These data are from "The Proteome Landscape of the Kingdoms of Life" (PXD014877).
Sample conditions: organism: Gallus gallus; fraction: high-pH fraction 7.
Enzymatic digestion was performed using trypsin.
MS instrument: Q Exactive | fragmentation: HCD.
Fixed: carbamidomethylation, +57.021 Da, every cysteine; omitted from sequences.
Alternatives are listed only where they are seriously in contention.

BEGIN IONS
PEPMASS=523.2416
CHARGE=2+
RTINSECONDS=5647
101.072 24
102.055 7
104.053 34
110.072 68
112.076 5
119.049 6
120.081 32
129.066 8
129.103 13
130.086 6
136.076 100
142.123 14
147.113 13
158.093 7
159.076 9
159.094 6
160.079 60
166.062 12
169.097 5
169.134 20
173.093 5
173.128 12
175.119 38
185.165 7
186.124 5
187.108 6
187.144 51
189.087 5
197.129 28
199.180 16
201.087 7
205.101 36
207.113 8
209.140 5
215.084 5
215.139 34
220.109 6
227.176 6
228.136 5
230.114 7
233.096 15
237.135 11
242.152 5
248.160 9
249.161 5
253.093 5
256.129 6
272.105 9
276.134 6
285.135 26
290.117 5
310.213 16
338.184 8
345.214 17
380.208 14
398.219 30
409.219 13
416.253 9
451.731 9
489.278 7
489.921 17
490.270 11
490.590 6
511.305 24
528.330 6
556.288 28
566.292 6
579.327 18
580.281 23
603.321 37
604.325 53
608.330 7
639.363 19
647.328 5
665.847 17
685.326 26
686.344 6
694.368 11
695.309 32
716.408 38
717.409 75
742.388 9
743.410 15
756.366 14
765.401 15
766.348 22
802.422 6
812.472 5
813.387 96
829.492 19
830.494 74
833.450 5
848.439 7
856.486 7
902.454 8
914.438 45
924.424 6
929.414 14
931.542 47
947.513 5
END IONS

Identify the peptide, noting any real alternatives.
MTGAEFFSR
Assignment confidence: confident
Could also be: nothing close

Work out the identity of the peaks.
y(1): 175.12
y(3): 409.22
y(4): 556.29
y(5): 685.33
y(6): 756.37
y(7): 813.39
y(8): 914.44
b(2): 233.10
b(3): 290.12
y(1)-NH3: 158.09
b(2)-H2O: 215.08
b(3)-H2O: 272.11
a(2): 205.10
internal TGA: 230.11
imm E: 102.06
imm M: 104.05
imm F: 120.08

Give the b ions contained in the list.
b2 and b3.

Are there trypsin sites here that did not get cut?
None.

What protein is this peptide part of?
tRNA (32-2'-O)-methyltransferase regulator THADA (THADA, A8C754, Gallus gallus), residues 1272 to 1280.